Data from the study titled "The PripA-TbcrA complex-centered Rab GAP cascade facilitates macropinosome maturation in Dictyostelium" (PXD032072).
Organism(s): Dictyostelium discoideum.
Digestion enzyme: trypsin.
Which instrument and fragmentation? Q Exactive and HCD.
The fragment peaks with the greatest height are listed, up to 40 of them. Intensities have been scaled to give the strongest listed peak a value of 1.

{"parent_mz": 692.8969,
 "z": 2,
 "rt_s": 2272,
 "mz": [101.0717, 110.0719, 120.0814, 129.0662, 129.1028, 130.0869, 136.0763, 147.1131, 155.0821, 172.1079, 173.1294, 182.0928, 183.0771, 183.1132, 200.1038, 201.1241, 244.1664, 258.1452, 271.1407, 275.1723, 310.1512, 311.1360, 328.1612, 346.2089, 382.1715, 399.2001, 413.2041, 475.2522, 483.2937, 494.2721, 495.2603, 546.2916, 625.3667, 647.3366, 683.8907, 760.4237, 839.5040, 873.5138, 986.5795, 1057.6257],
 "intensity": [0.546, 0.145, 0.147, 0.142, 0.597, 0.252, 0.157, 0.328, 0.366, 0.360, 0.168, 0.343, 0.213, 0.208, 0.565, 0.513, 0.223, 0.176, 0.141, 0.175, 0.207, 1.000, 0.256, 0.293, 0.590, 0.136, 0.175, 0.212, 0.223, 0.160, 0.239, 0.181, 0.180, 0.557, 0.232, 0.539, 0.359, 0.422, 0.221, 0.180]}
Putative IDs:
1. QAQALLITAEAQK: 99%
Mods: none
Molecular formula: C60H105N17O20
Explained intensity: 80%
Cleavages seen: 11 of 12
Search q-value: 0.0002
Protein: Vacuolin-B (vacB, Q54WZ2)
Measured neutral mass: 1383.779 Da
Residues whose order the peaks leave open: Q1-A2
Interpreted peaks: 101.0717: a1, 129.1028: y1-H2O, 130.0869: y1-NH3, 147.1131: y1, 172.1079: a2, 182.0928: b2-H2O, 183.0771: b2-NH3, 200.1038: b2, 258.1452: y2-NH3, 271.1407: int. AQA, 275.1723: y2, 310.1512: b3-H2O, 311.1360: b3-NH3, 328.1612: b3, 346.2089: y3, 382.1715: b4-NH3, 399.2001: b4, 475.2522: y4, 494.2721: b5-H2O, 495.2603: b5-NH3, 546.2916: y5, 625.3667: b6, 647.3366: y6, 683.8907: prec-H2O 2+, 760.4237: y7, 839.5040: b8, 873.5138: y8, 986.5795: y9, 1057.6257: y10